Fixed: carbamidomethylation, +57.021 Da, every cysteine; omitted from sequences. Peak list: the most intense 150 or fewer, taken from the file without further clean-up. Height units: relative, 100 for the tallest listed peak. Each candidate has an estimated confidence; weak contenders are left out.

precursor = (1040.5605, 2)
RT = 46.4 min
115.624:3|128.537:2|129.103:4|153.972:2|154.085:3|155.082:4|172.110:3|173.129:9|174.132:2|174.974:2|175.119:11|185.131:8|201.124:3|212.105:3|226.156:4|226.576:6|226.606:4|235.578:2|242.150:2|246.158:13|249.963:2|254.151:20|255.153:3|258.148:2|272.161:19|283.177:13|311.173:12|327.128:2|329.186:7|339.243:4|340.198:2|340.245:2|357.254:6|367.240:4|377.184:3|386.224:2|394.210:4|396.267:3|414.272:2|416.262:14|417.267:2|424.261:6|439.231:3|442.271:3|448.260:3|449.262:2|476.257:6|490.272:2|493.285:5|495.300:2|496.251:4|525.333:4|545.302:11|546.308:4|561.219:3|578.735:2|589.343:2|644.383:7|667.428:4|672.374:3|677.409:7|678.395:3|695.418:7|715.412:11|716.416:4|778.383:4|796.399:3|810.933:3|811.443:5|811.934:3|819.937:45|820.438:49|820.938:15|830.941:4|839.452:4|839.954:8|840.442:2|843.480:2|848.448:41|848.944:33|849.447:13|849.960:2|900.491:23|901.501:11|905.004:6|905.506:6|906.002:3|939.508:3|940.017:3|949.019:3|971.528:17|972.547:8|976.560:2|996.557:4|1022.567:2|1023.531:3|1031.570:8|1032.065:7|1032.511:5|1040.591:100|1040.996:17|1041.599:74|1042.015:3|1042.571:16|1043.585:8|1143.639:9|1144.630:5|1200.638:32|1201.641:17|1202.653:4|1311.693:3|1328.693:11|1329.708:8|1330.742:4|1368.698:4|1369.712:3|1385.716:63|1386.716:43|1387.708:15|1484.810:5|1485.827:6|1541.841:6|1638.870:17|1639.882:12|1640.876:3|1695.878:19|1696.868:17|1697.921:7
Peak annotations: 155.082 (internal-GP), 173.129 (internal-SI-CO), 174.132 (internal-SI-CO isotope), 175.119 (y1+), 185.131 (b2+), 201.124 (internal-SI), 212.105 (internal-GPG), 242.150 (internal-GIA), 246.158 (y2+), 254.151 (b3-H2O+), 255.153 (b3-H2O+ isotope), 258.148 (internal-SIG), 272.161 (b3+), 311.173 (internal-GPGV), 329.186 (internal-ASIG), 367.240 (b4-H2O+), 414.272 (a5+), 416.262 (y4+), 417.267 (y4+ isotope), 424.261 (b5-H2O+), 439.231 (internal-PGVGQ), 442.271 (b5+), 496.251 (internal-PGVGQG), 545.302 (y5+), 546.308 (y5+ isotope), 644.383 (y6+), 677.409 (b8-H2O+), 695.418 (b8+), 715.412 (y7+), 716.416 (y7+ isotope), 810.933 (y18-H2O++), 819.937 (y18++), 820.438 (y18++ isotope), 820.938 (y18++ 2nd isotope), 839.452 (y19-H2O++), 843.480 (y8+), 848.448 (y19++), 848.944 (y19++ isotope), 849.447 (y19++ 2nd isotope), 900.491 (y9+), 901.501 (y9+ isotope), 905.004 (y20++), 905.506 (y20++ isotope), 906.002 (y20++ 2nd isotope), 939.508 (y21-H2O++), 940.017 (y21-H2O++ isotope), 971.528 (y10+), 1031.570 (precursor-H2O++), 1032.065 (precursor-H2O++ isotope), 1042.571 (y11+), 1143.639 (y12+), 1200.638 (y13+), 1201.641 (y13+ isotope), 1202.653 (y13+ 2nd isotope), 1311.693 (y14-NH3+), 1328.693 (y14+), 1329.708 (y14+ isotope), 1368.698 (y15-NH3+), 1369.712 (y15-NH3+ isotope), 1385.716 (y15+), 1386.716 (y15+ isotope), 1387.708 (y15+ 2nd isotope), 1484.810 (y16+), 1541.841 (y17+), 1638.870 (y18+), 1639.882 (y18+ isotope), 1640.876 (y18+ 2nd isotope), 1695.878 (y19+), 1696.868 (y19+ isotope)
Best candidate: LASIGPGVGQGTAAGQAVEGIAR
Confidence: near certain, 99%
Mods: none | Chemical formula: C88H150N28O30 | Monoisotopic mass: 2079.1073 Da | Error: -0.4 ppm | Bond coverage: 20 of 22 | Peptide ends: one end was not made by the enzyme | Order not shown by the fragments: L1-A2, G20-I21

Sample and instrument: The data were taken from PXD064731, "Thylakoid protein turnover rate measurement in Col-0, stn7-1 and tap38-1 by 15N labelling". The biological source of the sample is Arabidopsis thaliana. Recorded for this sample: strain: Col-0; genotype: wild type; treatment: 15N metabolic labelling. Proteins were cut into peptides with trypsin. Acquisition: HCD on Orbitrap Exploris 240.